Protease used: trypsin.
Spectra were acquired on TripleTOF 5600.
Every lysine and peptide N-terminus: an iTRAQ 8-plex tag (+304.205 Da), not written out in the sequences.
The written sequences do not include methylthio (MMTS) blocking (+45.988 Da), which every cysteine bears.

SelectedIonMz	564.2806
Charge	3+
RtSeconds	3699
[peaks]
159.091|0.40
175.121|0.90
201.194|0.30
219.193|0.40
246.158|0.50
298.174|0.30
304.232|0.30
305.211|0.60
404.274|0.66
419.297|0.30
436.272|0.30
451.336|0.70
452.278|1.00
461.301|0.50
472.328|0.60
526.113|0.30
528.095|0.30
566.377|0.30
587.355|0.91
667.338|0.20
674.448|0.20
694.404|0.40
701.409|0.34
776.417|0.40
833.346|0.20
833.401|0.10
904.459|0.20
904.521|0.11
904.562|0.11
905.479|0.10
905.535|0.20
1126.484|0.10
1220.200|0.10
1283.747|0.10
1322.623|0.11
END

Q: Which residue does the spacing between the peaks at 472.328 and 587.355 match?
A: Taking the difference yields 115.027, in agreement with aspartate (D), residue mass 115.027.

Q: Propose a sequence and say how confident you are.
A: FLEM(ox)CNDLLAR
Certainty: 99%
Competing matches: none close

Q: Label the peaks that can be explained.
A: 175.121 = y1; 246.158 = y2; 452.278 = b1; 472.328 = y4; 526.113 = internal-M(ox)CND; 587.355 = y5; 694.404 = b3; 701.409 = y6; 1126.484 = y9